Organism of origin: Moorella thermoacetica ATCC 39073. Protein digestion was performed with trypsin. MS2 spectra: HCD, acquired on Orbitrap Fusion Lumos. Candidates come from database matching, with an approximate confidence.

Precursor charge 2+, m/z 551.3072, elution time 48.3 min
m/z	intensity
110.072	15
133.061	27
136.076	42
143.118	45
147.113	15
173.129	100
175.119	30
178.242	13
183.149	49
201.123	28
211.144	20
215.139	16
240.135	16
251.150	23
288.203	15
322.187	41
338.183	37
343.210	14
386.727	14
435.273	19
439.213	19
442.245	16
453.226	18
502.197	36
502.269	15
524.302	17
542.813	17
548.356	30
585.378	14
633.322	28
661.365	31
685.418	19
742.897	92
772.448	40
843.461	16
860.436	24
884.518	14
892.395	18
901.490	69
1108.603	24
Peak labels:
  175.119 y1
  322.187 y2
  435.273 y3
  548.356 y4
  685.418 y5
  343.210 y5^2+
  772.448 y6
  386.727 y6^2+
  901.490 y7
  201.123 b2
  442.245 y7-H2O^2+
  173.129 a2
  338.183 int. SHL
  110.072 immonium H
Proposed sequence: SIESHLIFR
Match probability: 99%
Modifications: none | Calculated monoisotopic mass: 1100.5978 Da | Mass error: +1.8 ppm | Explained intensity: 41% | Measured neutral mass: 1100.600 Da